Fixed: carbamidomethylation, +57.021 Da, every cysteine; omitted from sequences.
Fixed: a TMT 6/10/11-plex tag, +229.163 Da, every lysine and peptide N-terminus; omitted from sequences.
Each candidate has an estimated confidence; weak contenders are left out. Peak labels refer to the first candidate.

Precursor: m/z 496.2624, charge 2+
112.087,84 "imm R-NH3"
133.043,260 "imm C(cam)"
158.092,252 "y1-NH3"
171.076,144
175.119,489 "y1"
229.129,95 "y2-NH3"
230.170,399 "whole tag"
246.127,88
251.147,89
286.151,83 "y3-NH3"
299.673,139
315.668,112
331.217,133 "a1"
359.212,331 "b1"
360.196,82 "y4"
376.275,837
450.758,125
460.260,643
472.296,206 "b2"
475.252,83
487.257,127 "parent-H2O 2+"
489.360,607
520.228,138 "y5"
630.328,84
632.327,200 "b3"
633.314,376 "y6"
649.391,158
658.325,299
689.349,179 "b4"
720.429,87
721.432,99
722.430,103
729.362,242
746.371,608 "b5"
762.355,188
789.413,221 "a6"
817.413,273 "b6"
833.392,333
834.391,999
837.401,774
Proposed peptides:
1. ELCGGAR - 99%
Molecular formula: C37[13C]4H71N12[15N]O13S
Monoisotopic mass: 990.5120 Da
Intensity explained: 42%
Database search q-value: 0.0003
Precursor neutral mass: 990.510 Da
Order not fixed by the main ion series: none

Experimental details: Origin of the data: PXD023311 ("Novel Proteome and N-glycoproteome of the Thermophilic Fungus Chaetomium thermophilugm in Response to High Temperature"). The sample comes from Thermochaetoides thermophila. Recorded for this sample: strain: CGMCC 3.17990; material: mycelium; medium: CCM medium; time: 3 days growth; temperature: 30, 50 and 55 °C mixed in one TMT set; fraction: 13. The protease here was trypsin. MS/MS on Q Exactive Plus, fragmentation by HCD.